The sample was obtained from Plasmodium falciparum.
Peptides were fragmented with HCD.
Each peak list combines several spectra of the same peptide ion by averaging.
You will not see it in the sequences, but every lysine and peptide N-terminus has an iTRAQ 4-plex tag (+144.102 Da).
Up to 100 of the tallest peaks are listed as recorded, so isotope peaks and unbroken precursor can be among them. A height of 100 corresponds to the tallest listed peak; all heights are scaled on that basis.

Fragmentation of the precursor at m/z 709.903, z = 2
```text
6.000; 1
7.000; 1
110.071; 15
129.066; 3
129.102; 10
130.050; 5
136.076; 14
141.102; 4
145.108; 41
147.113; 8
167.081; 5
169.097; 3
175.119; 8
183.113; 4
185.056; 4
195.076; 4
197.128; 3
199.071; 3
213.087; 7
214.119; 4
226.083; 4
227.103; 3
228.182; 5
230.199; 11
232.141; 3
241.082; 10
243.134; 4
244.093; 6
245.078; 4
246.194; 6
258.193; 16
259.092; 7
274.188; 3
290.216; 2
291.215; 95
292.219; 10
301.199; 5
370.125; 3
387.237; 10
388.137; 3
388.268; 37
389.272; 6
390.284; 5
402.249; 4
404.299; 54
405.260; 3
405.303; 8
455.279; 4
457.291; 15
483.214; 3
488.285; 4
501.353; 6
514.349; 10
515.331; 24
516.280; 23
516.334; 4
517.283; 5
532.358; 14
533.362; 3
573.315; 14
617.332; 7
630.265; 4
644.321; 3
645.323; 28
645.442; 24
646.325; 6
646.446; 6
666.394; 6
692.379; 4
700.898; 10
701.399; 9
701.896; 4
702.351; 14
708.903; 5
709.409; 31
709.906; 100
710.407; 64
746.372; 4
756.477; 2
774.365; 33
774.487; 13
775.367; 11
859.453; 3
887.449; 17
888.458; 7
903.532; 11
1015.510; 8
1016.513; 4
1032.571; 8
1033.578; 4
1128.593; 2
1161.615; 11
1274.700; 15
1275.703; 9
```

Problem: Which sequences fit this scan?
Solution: IEEEELQLK
Chance of being right: 0.99

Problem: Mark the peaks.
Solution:
709.91: prec++
291.22: y1+
710.41: prec++ isotope
404.30: y2+
145.11: cleaved tag
774.37: b5+
645.32: b4+
515.33: y3-NH3+
645.44: y4+
516.28: b3+
887.45: b6+
258.19: b1+
532.36: y3+
774.49: y5+
230.20: a1+
775.37: b5+ isotope
903.53: y6+
1161.62: y8+
514.35: y3-H2O+
292.22: y1+ isotope
387.24: b2+
241.08: int. EE-H2O
700.90: prec-H2O++
701.40: prec-H2O++ isotope
405.30: y2+ isotope
1015.51: b7+
1032.57: y7+
888.46: b6+ isotope
617.33: a4+
259.09: int. EE
646.45: y4+ isotope
646.33: b4+ isotope
517.28: b3+ isotope
746.37: a5+
488.29: a3+
701.90: prec-H2O++ 2nd isotope
516.33: y3-NH3+ isotope
1033.58: y7+ isotope
1016.51: b7+ isotope
243.13: int. EL
388.14: int. EEE
370.13: int. EEE-H2O
859.45: a6+
533.36: y3+ isotope
274.19: y1-NH3+
756.48: y5-H2O+
1128.59: b8+

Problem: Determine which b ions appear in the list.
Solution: b1, b2, b3, b4, b5, b6, b7 and b8.

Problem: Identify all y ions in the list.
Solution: y1, y2, y3, y4, y5, y6, y7 and y8.

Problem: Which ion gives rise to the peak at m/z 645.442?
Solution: The m/z 645.442 peak is y4+, meaning the last 4 residues (LQLK), charge 1+.